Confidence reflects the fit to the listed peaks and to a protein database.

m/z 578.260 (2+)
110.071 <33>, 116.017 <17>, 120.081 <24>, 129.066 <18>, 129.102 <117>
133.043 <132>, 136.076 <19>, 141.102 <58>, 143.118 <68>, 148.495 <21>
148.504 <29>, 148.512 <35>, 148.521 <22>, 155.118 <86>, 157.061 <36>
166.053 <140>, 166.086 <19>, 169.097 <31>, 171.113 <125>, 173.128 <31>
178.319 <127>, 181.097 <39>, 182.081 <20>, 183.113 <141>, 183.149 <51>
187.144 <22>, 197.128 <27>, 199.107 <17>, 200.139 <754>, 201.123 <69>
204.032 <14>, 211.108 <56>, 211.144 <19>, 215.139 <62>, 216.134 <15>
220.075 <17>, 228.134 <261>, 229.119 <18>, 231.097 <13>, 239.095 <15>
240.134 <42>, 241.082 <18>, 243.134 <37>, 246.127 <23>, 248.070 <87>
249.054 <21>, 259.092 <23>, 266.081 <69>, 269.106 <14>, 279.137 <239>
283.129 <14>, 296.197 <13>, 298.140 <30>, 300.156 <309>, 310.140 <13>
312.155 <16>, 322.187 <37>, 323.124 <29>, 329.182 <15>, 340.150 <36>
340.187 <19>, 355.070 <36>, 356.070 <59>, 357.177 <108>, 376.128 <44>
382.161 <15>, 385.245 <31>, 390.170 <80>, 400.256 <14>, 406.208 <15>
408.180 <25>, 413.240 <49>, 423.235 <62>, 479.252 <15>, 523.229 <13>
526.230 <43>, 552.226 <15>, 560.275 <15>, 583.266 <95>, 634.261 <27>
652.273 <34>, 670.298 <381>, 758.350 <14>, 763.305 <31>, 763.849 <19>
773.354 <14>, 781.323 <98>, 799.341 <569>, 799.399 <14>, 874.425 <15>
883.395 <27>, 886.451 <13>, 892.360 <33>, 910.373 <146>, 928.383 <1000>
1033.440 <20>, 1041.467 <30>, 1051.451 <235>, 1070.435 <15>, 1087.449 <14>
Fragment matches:
| m/z | ion |
|---|---|
| 166.086 | y1 |
| 322.187 | y2 |
| 423.235 | y3 |
| 583.266 | y4 |
| 670.298 | y5 |
| 799.341 | y6 |
| 928.383 | y7 |
| 1041.467 | y8 |
| 228.134 | b2 |
| 357.177 | b3 |
| 406.208 | y3-NH3 |
| 283.129 | y4-H2O^2 |
| 781.323 | y6-H2O |
| 910.373 | y7-H2O |
| 211.108 | b2-NH3 |
| 340.150 | b3-NH3 |
| 200.139 | a2 |
| 329.182 | a3 |
| 215.139 | int. LE-CO |
| 220.075 | int. SC(+57.02)-CO |
| 231.097 | int. EE-CO |
| 241.082 | int. EE-H2O |
| 243.134 | int. LE |
| 248.070 | int. SC(+57.02) |
| 259.092 | int. EE |
| 120.081 | imm F |
| 133.043 | imm C(cam) |
Shortlist:
  NLEESC(+57.02)TRF: 99%
PTMs: carbamidomethylation on C6
Formula: C47H74N14O18S
Bond coverage: 8 of 8
Protein: Complement C3 (C3, P01024)
Taxon: Homo sapiens
Neutral mass: 1154.505 Da

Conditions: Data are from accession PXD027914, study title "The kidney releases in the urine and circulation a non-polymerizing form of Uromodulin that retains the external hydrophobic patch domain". This sample is of Homo sapiens origin. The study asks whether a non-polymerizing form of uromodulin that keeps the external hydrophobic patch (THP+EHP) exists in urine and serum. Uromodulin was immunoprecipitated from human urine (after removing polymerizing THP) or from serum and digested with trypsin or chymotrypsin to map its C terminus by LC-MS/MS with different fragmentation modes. Sample conditions: method: Orbitrap Fusion Lumos, chymotrypsin digest, EThcD. Protein digestion was performed with chymotrypsin. The fragments were produced by HCD.